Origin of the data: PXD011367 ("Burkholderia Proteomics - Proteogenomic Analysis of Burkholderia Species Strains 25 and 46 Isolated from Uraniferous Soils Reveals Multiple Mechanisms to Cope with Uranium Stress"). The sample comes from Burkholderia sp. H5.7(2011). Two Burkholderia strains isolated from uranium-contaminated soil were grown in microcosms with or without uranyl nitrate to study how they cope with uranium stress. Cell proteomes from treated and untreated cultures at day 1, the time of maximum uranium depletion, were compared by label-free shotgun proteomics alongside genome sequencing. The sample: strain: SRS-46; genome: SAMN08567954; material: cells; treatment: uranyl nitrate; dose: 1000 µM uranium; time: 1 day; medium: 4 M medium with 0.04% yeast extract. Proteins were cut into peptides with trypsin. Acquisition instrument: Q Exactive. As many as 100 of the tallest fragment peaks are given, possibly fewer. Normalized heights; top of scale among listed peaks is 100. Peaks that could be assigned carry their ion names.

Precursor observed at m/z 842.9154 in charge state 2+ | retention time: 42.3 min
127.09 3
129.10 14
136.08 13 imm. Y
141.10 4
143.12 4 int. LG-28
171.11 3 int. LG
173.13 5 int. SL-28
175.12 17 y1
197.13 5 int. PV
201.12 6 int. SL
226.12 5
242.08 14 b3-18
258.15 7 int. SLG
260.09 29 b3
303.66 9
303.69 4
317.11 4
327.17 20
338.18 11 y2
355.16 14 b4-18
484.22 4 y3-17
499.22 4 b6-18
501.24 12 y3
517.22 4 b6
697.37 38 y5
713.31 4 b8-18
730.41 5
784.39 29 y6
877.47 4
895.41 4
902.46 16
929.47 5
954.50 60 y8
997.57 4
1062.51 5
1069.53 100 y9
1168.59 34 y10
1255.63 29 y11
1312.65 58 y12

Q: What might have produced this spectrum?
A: GDSLGSVDIGSPVYYR
Probability correct: 99%